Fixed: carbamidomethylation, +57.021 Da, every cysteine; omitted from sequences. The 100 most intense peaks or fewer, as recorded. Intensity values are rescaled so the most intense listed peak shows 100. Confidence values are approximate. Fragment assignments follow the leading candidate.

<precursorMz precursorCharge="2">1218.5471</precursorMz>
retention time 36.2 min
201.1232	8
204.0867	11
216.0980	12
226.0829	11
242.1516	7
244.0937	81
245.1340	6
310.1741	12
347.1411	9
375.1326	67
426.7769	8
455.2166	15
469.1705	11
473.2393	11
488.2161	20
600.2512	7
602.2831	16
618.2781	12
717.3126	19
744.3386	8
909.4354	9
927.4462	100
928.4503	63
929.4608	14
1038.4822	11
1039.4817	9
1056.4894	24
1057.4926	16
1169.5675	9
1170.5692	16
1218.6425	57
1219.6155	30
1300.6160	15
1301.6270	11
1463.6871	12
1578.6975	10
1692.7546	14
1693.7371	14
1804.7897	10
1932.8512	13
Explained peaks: 310.17 -> y2 +YK, 473.24 -> y3 +Y, 602.28 -> y4 +E, 717.31 -> y5 +D, 927.45 -> y7 +PL, 1056.49 -> y8 +E, 1169.57 -> y9 +L, 1300.62 -> y10 +M, 1463.69 -> y11 +Y, 1578.70 -> y12 +D, 1692.75 -> y13 +N, 244.09 -> b2 +NE, 375.13 -> b3 +M, 488.22 -> b4 +I, 744.34 -> b6 +QQ, 909.44 -> y7-H2O, 1038.48 -> y8-H2O, 226.08 -> b2-H2O, 216.10 -> a2, 347.14 -> a3, 242.15 -> IQ internal, 245.13 -> MI internal, 455.22 -> EPLD internal, 618.28 -> PLDEY internal, 928.45 -> y7 13C, 929.46 -> y7 13C2, 1039.48 -> y8-H2O 13C, 1057.49 -> y8 13C, 1301.63 -> y10 13C
Putative peptide: NEMIQQNDYMLEPLDEYYK
Confidence: 0.99
Modifications: none | Calculated monoisotopic mass: 2435.0661 Da | Explained intensity: 77% | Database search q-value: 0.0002 | Observed mass: 2435.080 Da | Residues whose order the peaks leave open: N1-E2, P13-L14, Y18-K19

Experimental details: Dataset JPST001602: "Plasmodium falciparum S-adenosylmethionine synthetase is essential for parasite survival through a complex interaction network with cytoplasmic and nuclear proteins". Peptides were generated by digestion with trypsin. Fragmentation mode: HCD.